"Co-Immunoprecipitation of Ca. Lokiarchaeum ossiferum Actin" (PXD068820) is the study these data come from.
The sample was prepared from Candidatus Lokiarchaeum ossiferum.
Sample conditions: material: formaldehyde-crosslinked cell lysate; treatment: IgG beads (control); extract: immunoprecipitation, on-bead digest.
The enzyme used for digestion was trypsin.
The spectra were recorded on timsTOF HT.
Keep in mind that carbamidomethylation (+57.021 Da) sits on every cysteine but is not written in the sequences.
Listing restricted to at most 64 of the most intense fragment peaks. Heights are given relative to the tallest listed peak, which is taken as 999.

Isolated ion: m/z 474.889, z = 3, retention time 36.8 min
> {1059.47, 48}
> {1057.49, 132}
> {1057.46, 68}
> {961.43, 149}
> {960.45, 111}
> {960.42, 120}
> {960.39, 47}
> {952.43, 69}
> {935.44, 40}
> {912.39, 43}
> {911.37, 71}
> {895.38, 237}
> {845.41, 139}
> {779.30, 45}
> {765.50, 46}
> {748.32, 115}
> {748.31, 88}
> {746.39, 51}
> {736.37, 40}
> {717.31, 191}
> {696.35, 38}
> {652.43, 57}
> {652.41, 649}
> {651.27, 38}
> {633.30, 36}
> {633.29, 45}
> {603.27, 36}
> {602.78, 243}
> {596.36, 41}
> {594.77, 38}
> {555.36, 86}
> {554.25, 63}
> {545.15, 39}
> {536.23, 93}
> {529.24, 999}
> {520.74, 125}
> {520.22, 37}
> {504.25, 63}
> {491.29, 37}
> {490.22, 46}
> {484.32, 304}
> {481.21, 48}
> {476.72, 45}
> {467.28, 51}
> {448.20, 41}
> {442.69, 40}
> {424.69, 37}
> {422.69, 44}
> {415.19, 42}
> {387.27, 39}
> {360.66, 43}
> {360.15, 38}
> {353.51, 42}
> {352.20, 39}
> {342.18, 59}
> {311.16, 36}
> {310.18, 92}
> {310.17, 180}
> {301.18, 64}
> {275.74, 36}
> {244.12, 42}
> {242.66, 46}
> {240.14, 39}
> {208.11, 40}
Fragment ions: 310.18 -> y2, 554.25 -> y4, 717.31 -> y5, 845.41 -> y6, 1057.49 -> y8, 529.24 -> y8^2, 602.78 -> y9^2, 536.23 -> y4-H2O, 504.25 -> internal-PDKY, 633.29 -> internal-PDKYE, 748.32 -> internal-PDKYED
Hits:
1. AFFPDKYEDYK, secure
PTMs: none
Chemical formula: C69H91N13O20
Theoretical neutral mass: 1421.6503 Da
Matched intensity: 35%
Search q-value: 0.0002
Order taken from the database: A1-F2, P4-D5, E8-D9, Y10-K11